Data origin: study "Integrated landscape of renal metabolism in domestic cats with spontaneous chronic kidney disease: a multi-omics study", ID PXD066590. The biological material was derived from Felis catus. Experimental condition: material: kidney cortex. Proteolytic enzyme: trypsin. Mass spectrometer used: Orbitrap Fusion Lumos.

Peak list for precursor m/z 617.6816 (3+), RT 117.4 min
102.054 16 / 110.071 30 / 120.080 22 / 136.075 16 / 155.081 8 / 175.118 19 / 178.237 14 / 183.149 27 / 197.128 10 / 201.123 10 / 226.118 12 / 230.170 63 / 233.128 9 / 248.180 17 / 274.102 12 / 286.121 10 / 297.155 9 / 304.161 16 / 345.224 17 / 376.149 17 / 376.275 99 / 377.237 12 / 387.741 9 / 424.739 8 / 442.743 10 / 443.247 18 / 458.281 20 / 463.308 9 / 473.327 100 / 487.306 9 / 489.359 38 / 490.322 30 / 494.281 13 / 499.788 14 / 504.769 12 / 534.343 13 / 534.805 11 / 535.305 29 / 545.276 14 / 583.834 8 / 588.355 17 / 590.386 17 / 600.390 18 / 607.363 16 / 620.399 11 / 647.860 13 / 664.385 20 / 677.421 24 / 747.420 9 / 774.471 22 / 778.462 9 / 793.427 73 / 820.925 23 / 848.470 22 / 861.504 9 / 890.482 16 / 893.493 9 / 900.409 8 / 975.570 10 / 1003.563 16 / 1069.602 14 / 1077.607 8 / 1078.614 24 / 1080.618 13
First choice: (tmt)-TYLGEPIPYDPK(tmt)
Est. probability: 99%
Modified residues: a TMT 6/10/11-plex tag on the N-terminus and a TMT 6/10/11-plex tag on K12; Formula: C82[13C]8H137N15[15N]2O24; Backbone bonds with an ion: 9 of 11; Protein: Phospholipid/glycerol acyltransferase domain-containing protein (TMEM68, A0ABI7XQZ6); Taxon: Felis catus; Precursor neutral mass: 1850.023 Da; Residues whose order the peaks leave open: T1-Y2, P8-Y9
Peak identities:
y1: 376.275
y2: 473.327
y3: 588.355
y5: 848.470
y5++: 424.739
b2: 494.281
b3: 607.363
b4: 664.385
b5: 793.427
b6: 890.482
b7: 1003.563
a7: 975.570
internal PYD: 376.149
imm(E): 102.054
imm(Y): 136.075
tag ion: 230.170